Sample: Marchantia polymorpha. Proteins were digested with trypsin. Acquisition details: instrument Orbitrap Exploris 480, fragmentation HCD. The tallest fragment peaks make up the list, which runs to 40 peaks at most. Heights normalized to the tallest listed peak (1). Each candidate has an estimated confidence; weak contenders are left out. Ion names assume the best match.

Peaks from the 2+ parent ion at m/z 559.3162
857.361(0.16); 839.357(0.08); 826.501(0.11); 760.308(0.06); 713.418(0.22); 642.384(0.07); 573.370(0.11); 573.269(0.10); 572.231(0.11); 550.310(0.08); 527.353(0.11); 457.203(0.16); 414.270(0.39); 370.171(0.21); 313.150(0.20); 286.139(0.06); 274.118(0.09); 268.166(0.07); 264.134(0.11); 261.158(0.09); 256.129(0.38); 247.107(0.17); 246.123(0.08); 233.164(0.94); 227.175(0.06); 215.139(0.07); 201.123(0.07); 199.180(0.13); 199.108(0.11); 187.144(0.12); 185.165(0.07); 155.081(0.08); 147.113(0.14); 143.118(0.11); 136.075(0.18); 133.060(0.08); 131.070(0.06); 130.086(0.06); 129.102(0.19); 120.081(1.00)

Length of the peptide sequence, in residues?
The peptide is 10 residues long.

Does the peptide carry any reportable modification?
Nope.

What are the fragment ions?
y1-H2O (129.102), y1-NH3 (130.086), imm(Y) (136.075), y1 (147.113), a2 (264.134), int IPG (268.166), b2-H2O (274.118), y4 (414.270), y5 (527.353), prec-H2O(2+) (550.310), b5-H2O (573.269), y6 (642.384), y7 (713.418), y8 (826.501)

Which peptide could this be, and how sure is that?
QYIADIPGLK
Probability: 0.99

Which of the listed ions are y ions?
y1, y4, y5, y6, y7 and y8.

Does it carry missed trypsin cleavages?
Missed sites: 0.

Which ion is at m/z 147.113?
m/z 147.113: y1, the last residue (K), charge 1+.